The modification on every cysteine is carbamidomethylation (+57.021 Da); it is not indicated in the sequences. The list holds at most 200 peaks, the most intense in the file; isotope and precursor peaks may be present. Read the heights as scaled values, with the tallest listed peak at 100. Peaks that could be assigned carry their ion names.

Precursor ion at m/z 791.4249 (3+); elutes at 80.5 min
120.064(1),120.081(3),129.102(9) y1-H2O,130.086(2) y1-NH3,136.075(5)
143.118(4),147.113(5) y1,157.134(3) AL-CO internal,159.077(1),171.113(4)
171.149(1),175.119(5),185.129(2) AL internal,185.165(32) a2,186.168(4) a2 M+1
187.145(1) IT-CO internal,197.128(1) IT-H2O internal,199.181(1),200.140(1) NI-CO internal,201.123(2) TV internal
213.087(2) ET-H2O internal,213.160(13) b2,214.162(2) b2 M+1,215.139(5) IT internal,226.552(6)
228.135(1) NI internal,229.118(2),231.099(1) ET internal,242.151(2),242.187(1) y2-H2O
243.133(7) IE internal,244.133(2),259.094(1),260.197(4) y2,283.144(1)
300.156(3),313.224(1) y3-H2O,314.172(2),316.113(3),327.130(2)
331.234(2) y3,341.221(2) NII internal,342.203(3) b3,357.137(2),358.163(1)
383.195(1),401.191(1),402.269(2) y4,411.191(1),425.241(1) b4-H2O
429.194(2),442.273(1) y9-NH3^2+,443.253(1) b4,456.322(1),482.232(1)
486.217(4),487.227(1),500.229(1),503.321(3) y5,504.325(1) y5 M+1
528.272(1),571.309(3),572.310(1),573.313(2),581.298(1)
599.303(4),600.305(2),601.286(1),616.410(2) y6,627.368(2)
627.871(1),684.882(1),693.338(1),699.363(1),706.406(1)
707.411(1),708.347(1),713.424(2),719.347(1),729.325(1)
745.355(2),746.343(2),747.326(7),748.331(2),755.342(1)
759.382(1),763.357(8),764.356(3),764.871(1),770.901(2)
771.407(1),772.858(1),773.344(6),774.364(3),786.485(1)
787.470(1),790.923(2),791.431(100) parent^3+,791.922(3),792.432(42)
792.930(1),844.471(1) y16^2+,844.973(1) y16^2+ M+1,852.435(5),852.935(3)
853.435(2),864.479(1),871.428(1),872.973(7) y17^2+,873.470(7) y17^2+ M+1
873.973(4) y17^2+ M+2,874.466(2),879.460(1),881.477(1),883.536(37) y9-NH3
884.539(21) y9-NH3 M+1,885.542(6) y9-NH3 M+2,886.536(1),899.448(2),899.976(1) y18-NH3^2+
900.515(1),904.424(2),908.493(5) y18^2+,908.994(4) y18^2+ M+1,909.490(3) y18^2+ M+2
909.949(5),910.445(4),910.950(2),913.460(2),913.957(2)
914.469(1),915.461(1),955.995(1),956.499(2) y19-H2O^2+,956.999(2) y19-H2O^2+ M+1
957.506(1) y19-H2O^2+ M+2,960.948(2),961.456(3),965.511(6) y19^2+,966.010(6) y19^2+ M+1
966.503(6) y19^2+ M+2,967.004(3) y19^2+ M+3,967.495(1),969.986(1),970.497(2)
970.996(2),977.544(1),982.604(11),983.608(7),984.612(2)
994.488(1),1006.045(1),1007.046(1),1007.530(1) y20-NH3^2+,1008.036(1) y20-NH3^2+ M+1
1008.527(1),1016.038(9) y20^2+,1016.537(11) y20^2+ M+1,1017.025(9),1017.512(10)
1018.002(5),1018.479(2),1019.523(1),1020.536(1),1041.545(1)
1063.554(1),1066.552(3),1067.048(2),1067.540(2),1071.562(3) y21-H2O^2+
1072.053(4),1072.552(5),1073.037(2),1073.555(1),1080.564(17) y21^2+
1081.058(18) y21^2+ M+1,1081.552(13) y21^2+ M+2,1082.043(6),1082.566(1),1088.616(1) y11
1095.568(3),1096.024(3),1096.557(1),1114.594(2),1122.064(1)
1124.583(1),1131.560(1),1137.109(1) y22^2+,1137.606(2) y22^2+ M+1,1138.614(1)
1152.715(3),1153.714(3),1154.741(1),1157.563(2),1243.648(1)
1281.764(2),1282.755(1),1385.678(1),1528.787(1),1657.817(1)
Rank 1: VIETNAGNTVREGMGNIITAALK (99%)
Chemical formula: C100H174N30O34S | Theoretical neutral mass: 2371.2529 Da | Explained intensity: 55% | Protein: ABC-type dipeptide transport system, periplasmic component (Ferpe_1837, H9UEE5) | Residues: 405-427 | Taxon: Fervidobacterium pennivorans

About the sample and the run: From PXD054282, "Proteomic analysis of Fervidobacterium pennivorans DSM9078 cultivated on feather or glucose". The sample was prepared from Fervidobacterium pennivorans DSM 9078. The proteins were cleaved with trypsin. MS/MS acquired on Orbitrap Exploris 480.